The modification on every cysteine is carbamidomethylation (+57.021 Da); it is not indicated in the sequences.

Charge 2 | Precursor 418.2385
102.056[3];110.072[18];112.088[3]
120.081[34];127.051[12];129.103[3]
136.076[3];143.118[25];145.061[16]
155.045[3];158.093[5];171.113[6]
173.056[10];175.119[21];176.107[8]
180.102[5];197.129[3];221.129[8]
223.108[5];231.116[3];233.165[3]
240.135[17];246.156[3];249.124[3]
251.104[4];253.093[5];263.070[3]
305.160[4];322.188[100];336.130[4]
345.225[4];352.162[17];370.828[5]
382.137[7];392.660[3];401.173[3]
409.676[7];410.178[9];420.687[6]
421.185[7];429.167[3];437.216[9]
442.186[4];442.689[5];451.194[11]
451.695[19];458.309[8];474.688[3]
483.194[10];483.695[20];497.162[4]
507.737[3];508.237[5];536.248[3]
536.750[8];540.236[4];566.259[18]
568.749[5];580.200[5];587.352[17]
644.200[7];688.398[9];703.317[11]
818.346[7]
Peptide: FTELVAR [very high]
Modifications: none
Calculated mass: 834.4600 Da
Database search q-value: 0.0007
Observed mass: 834.462 Da
Assigned peaks: {"y1": 175.119, "y2": 246.156, "y3": 345.225, "y4": 458.309, "y5": 587.352, "y6": 688.398, "b2": 249.124, "y1-NH3": 158.093, "b2-H2O": 231.116, "a2": 221.129, "imm(E)": 102.056, "imm(R-NH3)": 112.088, "imm(F)": 120.081}

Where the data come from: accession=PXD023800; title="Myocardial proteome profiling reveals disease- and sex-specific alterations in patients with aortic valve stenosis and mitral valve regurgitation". The biological source of the sample is Homo sapiens. The sample: run type: pooled QC; method: Q Exactive HF-X, label-free data-dependent acquisition, unfractionated. Digest: trypsin. Fragmentation method: HCD.